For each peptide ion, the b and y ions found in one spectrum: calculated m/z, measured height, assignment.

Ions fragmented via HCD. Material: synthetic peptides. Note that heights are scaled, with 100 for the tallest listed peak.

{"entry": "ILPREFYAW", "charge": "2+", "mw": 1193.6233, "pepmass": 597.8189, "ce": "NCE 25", "data": [[205.0972, 45, "y1"], [227.1754, 23, "b2"], [276.1343, 20, "y2"], [484.7349, 22, "y7++"], [495.7740, 2, "b8++"], [541.2769, 3, "y8++"], [609.3719, 1, "b5"], [756.4403, 6, "b6"], [871.4097, 1, "y6"], [919.5036, 26, "b7"], [968.4625, 100, "y7"], [990.5407, 65, "b8"], [1081.5465, 4, "y8"]]}

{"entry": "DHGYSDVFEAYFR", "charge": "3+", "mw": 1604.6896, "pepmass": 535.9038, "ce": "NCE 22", "data": [[175.1190, 6, "y1"], [243.1290, 2, "y3++"], [253.0931, 3, "b2"], [278.6476, 4, "y4++"], [322.1874, 11, "y2"], [338.1221, 3, "b6++"], [343.1689, 3, "y5++"], [387.6563, 4, "b7++"], [416.7030, 28, "y6++"], [461.1905, 13, "b8++"], [473.1779, 2, "b4"], [485.2507, 33, "y3"], [525.7118, 14, "b9++"], [556.2878, 71, "y4"], [560.2100, 3, "b5"], [561.2303, 5, "b10++"], [675.2369, 42, "b6"], [685.3304, 58, "y5"], [774.3053, 100, "b7"], [832.3988, 24, "y6"], [921.3737, 21, "b8"], [1050.4163, 5, "b9"]]}

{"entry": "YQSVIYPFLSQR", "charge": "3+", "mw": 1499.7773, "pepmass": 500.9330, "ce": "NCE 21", "data": [[292.1292, 10, "b2"], [374.2110, 100, "y6++"], [379.1612, 2, "b3"], [390.2096, 3, "y3"], [455.7427, 17, "y7++"], [478.2296, 6, "b4"], [503.2936, 30, "y4"], [591.3137, 23, "b5"], [605.3350, 3, "y10++"], [650.3621, 23, "y5"], [747.4148, 47, "y6"], [754.3770, 17, "b6"], [851.4298, 2, "b7"], [910.4781, 3, "y7"]]}

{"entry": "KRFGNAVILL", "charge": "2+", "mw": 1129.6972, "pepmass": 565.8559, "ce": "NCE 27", "data": [[132.1019, 20, "y1"], [245.1860, 44, "y2"], [285.2033, 2, "b2"], [337.6903, 3, "b6++"], [358.2700, 4, "y3"], [387.2245, 37, "b7++"], [443.7665, 100, "b8++"], [500.3085, 50, "b9++"], [603.3362, 3, "b5"], [674.3733, 8, "b6"], [773.4417, 50, "b7"], [886.5258, 99, "b8"]]}

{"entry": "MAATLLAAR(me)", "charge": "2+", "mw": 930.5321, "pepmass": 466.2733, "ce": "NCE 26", "data": [[189.1346, 6, "y1"], [203.0849, 61, "b2"], [260.1717, 8, "y2"], [274.1220, 28, "b3"], [279.1921, 3, "y5++"], [329.7159, 2, "y6++"], [331.2088, 29, "y3"], [375.1697, 9, "b4"], [444.2929, 64, "y4"], [488.2537, 4, "b5"], [557.3770, 50, "y5"], [601.3378, 2, "b6"], [658.4246, 62, "y6"], [729.4617, 100, "y7"], [800.4988, 43, "y8"]]}

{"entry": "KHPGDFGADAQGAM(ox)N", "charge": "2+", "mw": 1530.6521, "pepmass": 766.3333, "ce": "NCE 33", "data": [[133.0608, 12, "y1"], [266.1612, 50, "b2"], [280.0962, 100, "y2"], [351.1333, 13, "y3"], [363.2139, 3, "b3"], [408.1548, 19, "y4"], [420.2354, 2, "b4"], [463.2118, 6, "b9++"], [498.7303, 6, "b10++"], [535.2623, 12, "b5"], [536.2133, 8, "y5"], [562.7596, 14, "b11++"], [591.2703, 35, "b12++"], [607.2504, 8, "y6"], [626.7889, 49, "b13++"], [682.3307, 9, "b6"], [700.3066, 20, "b14++"], [739.3522, 3, "b7"], [810.3893, 11, "b8"], [850.3359, 3, "y9"], [925.4163, 19, "b9"], [996.4534, 19, "b10"], [1124.5120, 30, "b11"], [1181.5334, 9, "b12"], [1252.5706, 20, "b13"], [1266.5055, 8, "y13"]]}

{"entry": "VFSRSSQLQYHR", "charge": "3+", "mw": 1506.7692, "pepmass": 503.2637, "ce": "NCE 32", "data": [[175.1190, 18, "y1"], [238.1242, 2, "y3++"], [247.1441, 5, "b2"], [312.1779, 9, "y2"], [358.6956, 2, "y5++"], [396.7036, 2, "b7++"], [475.2412, 31, "y3"], [587.8074, 2, "y9++"], [603.2997, 30, "y4"], [631.3234, 70, "y10++"], [664.3413, 5, "b6"], [704.8577, 100, "y11++"], [716.3839, 14, "y5"], [792.3999, 25, "b7"], [844.4424, 2, "y6"], [905.4839, 7, "b8"], [1018.5065, 2, "y8"], [1033.5425, 3, "b9"]]}

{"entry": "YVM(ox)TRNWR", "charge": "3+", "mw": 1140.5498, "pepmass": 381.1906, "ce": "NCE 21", "data": [[263.1390, 6, "b2"], [316.1748, 1, "y4++"], [366.6986, 7, "y5++"], [440.2163, 100, "y6++"], [475.2412, 2, "y3"], [489.7505, 88, "y7++"]]}

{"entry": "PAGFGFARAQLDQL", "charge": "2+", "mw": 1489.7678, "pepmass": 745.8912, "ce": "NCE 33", "data": [[169.0972, 100, "b2"], [226.1186, 83, "b3"], [260.1605, 16, "y2"], [373.1870, 24, "b4"], [430.2085, 11, "b5"], [488.2715, 12, "y4"], [502.2591, 26, "b10++"], [558.8011, 21, "b11++"], [577.2769, 16, "b6"], [616.3146, 69, "b12++"], [680.3439, 29, "b13++"], [687.3672, 25, "y6"], [804.4152, 20, "b8"], [843.4683, 19, "y7"], [914.5054, 38, "y8"], [1003.5108, 39, "b10"], [1061.5739, 29, "y9"], [1116.5948, 37, "b11"], [1118.5953, 87, "y10"], [1231.6218, 64, "b12"], [1265.6637, 21, "y11"], [1322.6852, 89, "y12"], [1393.7223, 84, "y13"]]}

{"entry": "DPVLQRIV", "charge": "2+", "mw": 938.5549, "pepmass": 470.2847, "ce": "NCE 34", "data": [[118.0863, 3, "y1"], [213.0870, 42, "b2"], [231.1703, 2, "y2"], [312.1554, 34, "b3"], [314.7107, 2, "y5++"], [355.2032, 11, "b6++"], [387.2714, 14, "y3"], [412.7713, 17, "y7++"], [425.2395, 5, "b4"], [515.3300, 53, "y4"], [628.4141, 100, "y5"], [709.3992, 2, "b6"], [727.4825, 37, "y6"], [824.5353, 1, "y7"]]}

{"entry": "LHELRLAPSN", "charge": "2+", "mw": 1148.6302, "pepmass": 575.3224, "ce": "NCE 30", "data": [[133.0608, 54, "y1"], [220.0928, 11, "y2"], [251.1503, 74, "b2"], [317.1456, 71, "y3"], [329.1876, 8, "y6++"], [380.1928, 18, "b3"], [388.1827, 7, "y4"], [417.2532, 14, "b7++"], [465.7796, 7, "b8++"], [509.2956, 13, "b9++"], [518.7803, 100, "y9++"], [657.3679, 7, "y6"], [770.4519, 29, "y7"], [833.4992, 67, "b7"], [899.4945, 91, "y8"]]}

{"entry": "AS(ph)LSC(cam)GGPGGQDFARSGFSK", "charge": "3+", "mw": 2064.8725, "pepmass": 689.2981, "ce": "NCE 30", "data": [[147.1128, 6, "y1"], [234.1448, 9, "y2"], [239.0428, 2, "b2"], [341.1876, 12, "y6++"], [381.2133, 2, "y3"], [438.2347, 2, "y4"], [450.2403, 4, "y8++"], [507.7538, 2, "y9++"], [525.2667, 4, "y5"], [571.7831, 2, "y10++"], [600.2938, 7, "y11++"], [628.8046, 7, "y12++"], [677.3309, 62, "y13++"], [681.3679, 5, "y6"], [705.8417, 45, "y14++"], [734.3524, 100, "y15++"], [752.4050, 5, "y7"], [814.3677, 59, "y16++"], [857.8837, 76, "y17++"], [899.4734, 11, "y8"], [914.4258, 3, "y18++"], [1014.5003, 7, "y9"], [1142.5588, 2, "y10"], [1199.5803, 3, "y11"], [1256.6018, 2, "y12"], [1353.6545, 3, "y13"], [1467.6975, 1, "y15"]]}